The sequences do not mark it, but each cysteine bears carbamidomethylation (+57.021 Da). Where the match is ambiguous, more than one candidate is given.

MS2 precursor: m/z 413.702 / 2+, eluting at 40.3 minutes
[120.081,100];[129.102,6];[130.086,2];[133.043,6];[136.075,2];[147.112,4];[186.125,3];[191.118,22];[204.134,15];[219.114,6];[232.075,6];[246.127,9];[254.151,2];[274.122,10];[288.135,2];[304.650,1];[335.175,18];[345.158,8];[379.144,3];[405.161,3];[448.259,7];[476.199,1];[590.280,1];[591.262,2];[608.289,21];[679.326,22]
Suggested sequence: FACLMGK
ID confidence: confident
Measured neutral mass: 825.389 Da | Termini: one end was not made by the enzyme | Order not fixed by the main ion series: none
Ions assigned: 120.081: Imm-F; 191.118: a2; 679.326: y6; 608.289: y5; 335.175: y3; 204.134: y2; 274.122: int. CL; 246.127: int. CL-CO; 345.158: int. ACL; 448.259: y4; 133.043: Imm-C(cam); 232.075: int. AC; 129.102: y1-H2O; 219.114: b2; 147.112: y1; 405.161: int. CLM; 379.144: b3; 186.125: y2-H2O; 130.086: y1-NH3; 591.262: y5-NH3; 304.650: y5++; 476.199: int. ACLM

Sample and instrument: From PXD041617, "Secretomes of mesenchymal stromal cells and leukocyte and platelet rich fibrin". Taxonomy: Homo sapiens. The study compares the secreted proteome of human bone marrow mesenchymal stromal cells with that of leukocyte- and platelet-rich fibrin, an established growth-factor therapy, in the context of wound healing and regeneration. Conditioned media from three donors per group were analysed by label-free quantitative proteomics, with an additional pooled sample per group. Conditioned media (48 h supplement-free culture or L-PRF), 3 kDa ultrafiltration, BCA assay, 10 µg protein trypsin digested; 0.5 µg peptides on Ultimate 3000 nano-LC with Orbitrap Exploris 480, label-free quantitation. The sample: material: L-PRF conditioned medium; extract: conditioned medium, 3 kDa ultrafiltration. Protein digestion was performed with trypsin. The experiment used HCD for fragmentation.